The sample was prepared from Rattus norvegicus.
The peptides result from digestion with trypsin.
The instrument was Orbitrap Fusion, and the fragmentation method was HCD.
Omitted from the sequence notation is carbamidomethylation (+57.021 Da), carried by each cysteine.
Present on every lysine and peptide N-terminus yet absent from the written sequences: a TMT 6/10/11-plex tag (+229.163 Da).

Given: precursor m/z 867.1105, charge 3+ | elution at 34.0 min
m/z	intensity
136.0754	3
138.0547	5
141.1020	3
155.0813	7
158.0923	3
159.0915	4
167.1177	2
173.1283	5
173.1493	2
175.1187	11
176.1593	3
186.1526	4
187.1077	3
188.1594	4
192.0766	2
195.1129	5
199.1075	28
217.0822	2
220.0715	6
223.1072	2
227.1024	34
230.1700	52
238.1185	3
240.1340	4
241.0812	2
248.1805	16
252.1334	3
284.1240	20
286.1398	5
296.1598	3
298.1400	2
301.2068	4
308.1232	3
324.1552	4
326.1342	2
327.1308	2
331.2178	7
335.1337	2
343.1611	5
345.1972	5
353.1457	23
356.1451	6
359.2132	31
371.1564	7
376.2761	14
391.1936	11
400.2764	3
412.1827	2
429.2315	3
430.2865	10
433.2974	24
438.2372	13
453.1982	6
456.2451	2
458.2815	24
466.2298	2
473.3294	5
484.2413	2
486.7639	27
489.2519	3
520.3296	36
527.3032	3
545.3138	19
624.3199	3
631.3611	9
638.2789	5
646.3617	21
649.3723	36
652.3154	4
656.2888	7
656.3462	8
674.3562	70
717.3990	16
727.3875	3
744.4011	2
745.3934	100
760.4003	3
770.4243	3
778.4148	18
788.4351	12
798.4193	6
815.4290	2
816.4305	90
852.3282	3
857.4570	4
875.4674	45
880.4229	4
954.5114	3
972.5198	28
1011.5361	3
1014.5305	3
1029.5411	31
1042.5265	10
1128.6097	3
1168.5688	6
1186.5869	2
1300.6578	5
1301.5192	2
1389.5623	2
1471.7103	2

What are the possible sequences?
EVSEAAPEGSLGDVGPPEESGK 99%

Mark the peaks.
376.28,y1
433.30,y2
520.33,y3
649.37,y4
778.41,y5
875.47,y6
438.24,y6 2+
972.52,y7
486.76,y7 2+
1029.54,y8
1128.61,y9
1300.66,y11
359.21,b1
458.28,b2
545.31,b3
674.36,b4
745.39,b5
816.43,b6
1042.53,b8
1186.59,b10
1471.71,b13
631.36,y4-H2O
760.40,y5-H2O
857.46,y6-H2O
429.23,y6-H2O 2+
954.51,y7-H2O
1011.54,y8-H2O
527.30,b3-H2O
656.35,b4-H2O
727.39,b5-H2O
798.42,b6-H2O
1168.57,b10-H2O
331.22,a1
430.29,a2
646.36,a4
717.40,a5
788.44,a6
1014.53,a8
155.08,internal GP
167.12,internal PP-CO
187.11,internal VS
195.11,internal PP
199.11,internal PE-CO
217.08,internal SE
227.10,internal PE
240.13,internal AAP
252.13,internal GPP
284.12,internal PEG
286.14,internal LGD
298.14,internal APE
324.16,internal PPE
356.15,internal PEE
371.16,internal PEGS
453.20,internal PPEE
484.24,internal PEGSL
230.17,whole tag

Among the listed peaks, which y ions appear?
y1, y2, y3, y4, y5, y6, y7, y8, y9 and y11.

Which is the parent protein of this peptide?
G1 to S phase transition 2 (Gspt2, A0A096MJE3), residues 160 to 181.

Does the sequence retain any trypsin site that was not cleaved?
None.